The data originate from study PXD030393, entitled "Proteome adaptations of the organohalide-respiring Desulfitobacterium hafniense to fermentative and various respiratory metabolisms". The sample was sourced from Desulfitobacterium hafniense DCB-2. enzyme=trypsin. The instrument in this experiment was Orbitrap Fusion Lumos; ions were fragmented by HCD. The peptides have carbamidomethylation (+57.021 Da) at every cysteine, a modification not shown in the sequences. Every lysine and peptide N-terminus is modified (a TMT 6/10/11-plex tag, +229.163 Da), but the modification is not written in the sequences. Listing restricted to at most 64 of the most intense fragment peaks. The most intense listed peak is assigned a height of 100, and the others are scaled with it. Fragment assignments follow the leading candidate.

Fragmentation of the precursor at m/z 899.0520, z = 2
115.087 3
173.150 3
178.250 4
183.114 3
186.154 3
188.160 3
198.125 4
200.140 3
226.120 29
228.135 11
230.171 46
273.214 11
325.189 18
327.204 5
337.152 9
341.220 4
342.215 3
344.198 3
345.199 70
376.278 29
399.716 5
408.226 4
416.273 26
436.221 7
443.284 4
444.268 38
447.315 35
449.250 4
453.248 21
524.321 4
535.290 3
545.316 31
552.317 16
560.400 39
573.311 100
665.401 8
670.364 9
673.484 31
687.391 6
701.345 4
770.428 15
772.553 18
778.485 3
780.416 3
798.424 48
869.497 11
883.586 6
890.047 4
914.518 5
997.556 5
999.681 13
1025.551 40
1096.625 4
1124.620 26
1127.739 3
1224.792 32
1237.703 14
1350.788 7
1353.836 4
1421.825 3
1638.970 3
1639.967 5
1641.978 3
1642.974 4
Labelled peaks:
376.28: y1 +K
447.32: y2 +A
560.40: y3 +L
673.48: y4 +I
772.55: y5 +V
999.68: y7 +VQ
1127.74: y8 +Q
1224.79: y9 +P
1353.84: y10 +E
345.20: b1 +D
444.27: b2 +V
573.31: b3 +E
670.36: b4 +P
798.42: b5 +Q
1025.55: b7 +VQ
1124.62: b8 +V
1237.70: b9 +I
1350.79: b10 +L
1421.83: b11 +A
883.59: y6-NH3
780.42: b5-H2O
416.27: a2
545.32: a3
770.43: a5
997.56: a7
1096.63: a8
890.05: prec-H2O^2
198.13: internal PQ-CO
200.14: internal QV-CO
226.12: internal PQ
228.14: internal QV
325.19: internal PQV
327.20: internal VQV
341.22: internal QVI
453.25: internal PQVQ
552.32: internal PQVQV
665.40: internal PQVQVI
230.17: cleaved tag
Peptide: DVEPQVQVILAK
Confidence in the match: 99%
Alternatives: none found
Theoretical neutral mass: 1796.0813 Da; Precursor mass error: +4.5 ppm; Share of listed intensity explained: 87%; Source protein: Formiminotransferase-cyclodeaminase (Dhaf_3495, B8FQ52); Residues: 57-68; Organism: Desulfitobacterium hafniense